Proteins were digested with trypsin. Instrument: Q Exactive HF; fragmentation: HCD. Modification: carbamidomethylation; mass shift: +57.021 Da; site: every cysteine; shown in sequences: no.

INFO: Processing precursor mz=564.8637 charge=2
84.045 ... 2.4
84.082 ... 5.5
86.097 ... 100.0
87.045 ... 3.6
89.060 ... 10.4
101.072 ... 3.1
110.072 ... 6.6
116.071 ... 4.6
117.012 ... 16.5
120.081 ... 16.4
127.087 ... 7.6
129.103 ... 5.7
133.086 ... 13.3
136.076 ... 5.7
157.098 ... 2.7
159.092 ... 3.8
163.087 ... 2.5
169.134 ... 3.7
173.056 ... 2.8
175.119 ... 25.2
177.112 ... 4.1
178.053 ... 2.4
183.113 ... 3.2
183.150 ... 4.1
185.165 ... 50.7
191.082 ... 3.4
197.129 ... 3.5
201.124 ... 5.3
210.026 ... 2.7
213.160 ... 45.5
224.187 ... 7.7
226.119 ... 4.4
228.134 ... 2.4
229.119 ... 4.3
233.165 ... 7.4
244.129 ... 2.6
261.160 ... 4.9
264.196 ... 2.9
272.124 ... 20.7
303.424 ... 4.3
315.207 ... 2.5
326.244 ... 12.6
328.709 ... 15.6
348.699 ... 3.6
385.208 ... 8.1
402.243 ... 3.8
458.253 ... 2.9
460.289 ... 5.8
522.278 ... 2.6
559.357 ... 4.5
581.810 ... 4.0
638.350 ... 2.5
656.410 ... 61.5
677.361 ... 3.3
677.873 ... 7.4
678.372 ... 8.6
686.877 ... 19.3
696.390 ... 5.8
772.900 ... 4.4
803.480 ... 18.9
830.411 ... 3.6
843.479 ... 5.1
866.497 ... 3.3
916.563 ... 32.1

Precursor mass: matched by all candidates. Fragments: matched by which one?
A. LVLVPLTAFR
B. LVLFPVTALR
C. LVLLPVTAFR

Answer: B (LVLFPVTALR).

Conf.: high, 99%
What each peak is: 175.119: y1 +R, 460.289: y4 +TAL, 559.357: y5 +V, 656.410: y6 +P, 328.709: y6(2+), 803.480: y7 +F, 402.243: y7(2+), 916.563: y8 +L, 213.160: b2 +LV, 326.244: b3 +L, 185.165: a2, 169.134: internal PV-28, 183.113: internal VT-18, 197.129: internal PV, 201.124: internal VT, 233.165: internal LF-28, 261.160: internal LF, 86.097: immonium L/I, 120.081: immonium F